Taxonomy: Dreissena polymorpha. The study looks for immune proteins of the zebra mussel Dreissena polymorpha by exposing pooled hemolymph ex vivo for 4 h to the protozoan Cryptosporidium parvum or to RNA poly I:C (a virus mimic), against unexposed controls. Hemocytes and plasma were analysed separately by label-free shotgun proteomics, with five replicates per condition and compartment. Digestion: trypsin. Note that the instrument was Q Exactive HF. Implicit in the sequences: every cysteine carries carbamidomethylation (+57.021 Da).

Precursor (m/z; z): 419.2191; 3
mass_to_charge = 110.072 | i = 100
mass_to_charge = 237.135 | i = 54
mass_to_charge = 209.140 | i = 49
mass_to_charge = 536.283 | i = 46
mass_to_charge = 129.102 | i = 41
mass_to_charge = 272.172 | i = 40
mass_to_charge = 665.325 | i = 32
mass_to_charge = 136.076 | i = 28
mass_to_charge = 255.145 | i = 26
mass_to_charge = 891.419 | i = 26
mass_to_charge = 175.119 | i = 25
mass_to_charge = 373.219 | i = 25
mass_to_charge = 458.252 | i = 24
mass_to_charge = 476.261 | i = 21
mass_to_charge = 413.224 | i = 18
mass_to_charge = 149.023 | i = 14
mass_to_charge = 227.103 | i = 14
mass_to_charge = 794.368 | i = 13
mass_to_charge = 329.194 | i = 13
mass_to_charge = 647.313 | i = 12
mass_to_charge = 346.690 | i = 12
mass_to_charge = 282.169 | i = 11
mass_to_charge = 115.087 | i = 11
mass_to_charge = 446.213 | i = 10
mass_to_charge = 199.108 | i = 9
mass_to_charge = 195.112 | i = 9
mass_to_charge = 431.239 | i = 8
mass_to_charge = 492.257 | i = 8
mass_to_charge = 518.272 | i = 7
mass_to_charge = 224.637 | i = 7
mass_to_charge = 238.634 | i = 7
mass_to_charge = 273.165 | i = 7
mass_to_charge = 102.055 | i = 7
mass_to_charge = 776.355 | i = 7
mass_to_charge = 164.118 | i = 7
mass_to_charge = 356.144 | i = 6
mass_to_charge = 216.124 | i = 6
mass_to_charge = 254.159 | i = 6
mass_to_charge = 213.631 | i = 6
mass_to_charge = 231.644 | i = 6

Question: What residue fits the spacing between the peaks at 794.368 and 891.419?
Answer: It works out to 97.051, which fits proline (P) (residue mass 97.053).

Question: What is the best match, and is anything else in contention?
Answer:
* HVKPEEYTPR (prob. 99%)

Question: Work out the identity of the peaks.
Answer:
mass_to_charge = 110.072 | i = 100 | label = H immonium
mass_to_charge = 237.135 | i = 54 | label = b2
mass_to_charge = 209.140 | i = 49 | label = a2
mass_to_charge = 536.283 | i = 46 | label = y4
mass_to_charge = 129.102 | i = 41 | label = none
mass_to_charge = 272.172 | i = 40 | label = y2
mass_to_charge = 665.325 | i = 32 | label = y5
mass_to_charge = 136.076 | i = 28 | label = Y immonium
mass_to_charge = 255.145 | i = 26 | label = y2-NH3
mass_to_charge = 891.419 | i = 26 | label = y7
mass_to_charge = 175.119 | i = 25 | label = y1
mass_to_charge = 373.219 | i = 25 | label = y3
mass_to_charge = 458.252 | i = 24 | label = none
mass_to_charge = 476.261 | i = 21 | label = none
mass_to_charge = 413.224 | i = 18 | label = none
mass_to_charge = 149.023 | i = 14 | label = none
mass_to_charge = 227.103 | i = 14 | label = internal-PE
mass_to_charge = 794.368 | i = 13 | label = y6
mass_to_charge = 329.194 | i = 13 | label = none
mass_to_charge = 647.313 | i = 12 | label = y5-H2O
mass_to_charge = 346.690 | i = 12 | label = none
mass_to_charge = 282.169 | i = 11 | label = none
mass_to_charge = 115.087 | i = 11 | label = none
mass_to_charge = 446.213 | i = 10 | label = y7++
mass_to_charge = 199.108 | i = 9 | label = internal-TP
mass_to_charge = 195.112 | i = 9 | label = none
mass_to_charge = 431.239 | i = 8 | label = none
mass_to_charge = 492.257 | i = 8 | label = none
mass_to_charge = 518.272 | i = 7 | label = y4-H2O
mass_to_charge = 224.637 | i = 7 | label = none
mass_to_charge = 238.634 | i = 7 | label = none
mass_to_charge = 273.165 | i = 7 | label = none
mass_to_charge = 102.055 | i = 7 | label = E immonium
mass_to_charge = 776.355 | i = 7 | label = y6-H2O
mass_to_charge = 164.118 | i = 7 | label = none
mass_to_charge = 356.144 | i = 6 | label = internal-PEE
mass_to_charge = 216.124 | i = 6 | label = none
mass_to_charge = 254.159 | i = 6 | label = y2-H2O
mass_to_charge = 213.631 | i = 6 | label = none
mass_to_charge = 231.644 | i = 6 | label = b4++

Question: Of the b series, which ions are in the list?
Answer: b2 and b4.

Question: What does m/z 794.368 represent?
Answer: That peak, m/z 794.368, is y6: the last 6 residues (EEYTPR), charge 1+.